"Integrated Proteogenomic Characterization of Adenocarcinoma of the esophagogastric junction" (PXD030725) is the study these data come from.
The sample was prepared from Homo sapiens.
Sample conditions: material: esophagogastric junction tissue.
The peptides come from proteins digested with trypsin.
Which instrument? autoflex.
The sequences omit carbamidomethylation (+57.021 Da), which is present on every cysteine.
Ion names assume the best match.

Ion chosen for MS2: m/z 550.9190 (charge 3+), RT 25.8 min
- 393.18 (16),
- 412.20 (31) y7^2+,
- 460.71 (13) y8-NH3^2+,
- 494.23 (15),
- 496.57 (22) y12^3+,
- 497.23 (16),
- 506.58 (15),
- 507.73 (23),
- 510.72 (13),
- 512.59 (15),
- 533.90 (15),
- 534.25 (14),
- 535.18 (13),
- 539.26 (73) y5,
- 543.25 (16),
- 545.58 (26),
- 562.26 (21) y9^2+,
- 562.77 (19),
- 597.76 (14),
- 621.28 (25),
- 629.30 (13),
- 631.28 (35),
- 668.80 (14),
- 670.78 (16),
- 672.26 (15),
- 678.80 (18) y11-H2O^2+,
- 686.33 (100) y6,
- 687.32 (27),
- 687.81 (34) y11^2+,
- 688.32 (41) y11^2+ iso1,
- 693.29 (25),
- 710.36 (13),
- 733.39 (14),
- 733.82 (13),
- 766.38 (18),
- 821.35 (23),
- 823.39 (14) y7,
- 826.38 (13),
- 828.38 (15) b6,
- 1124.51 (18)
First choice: YLNHWNHFGSGYR [strong, 90%]
Theoretical neutral mass: 1649.7488 Da
Error: -8.2 ppm
Cleavages seen: 6 of 12
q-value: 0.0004
Measured neutral mass: 1649.735 Da
Termini: one end was not made by the enzyme
Residues whose order the peaks leave open: N3-H4, W5-N6, G9-R13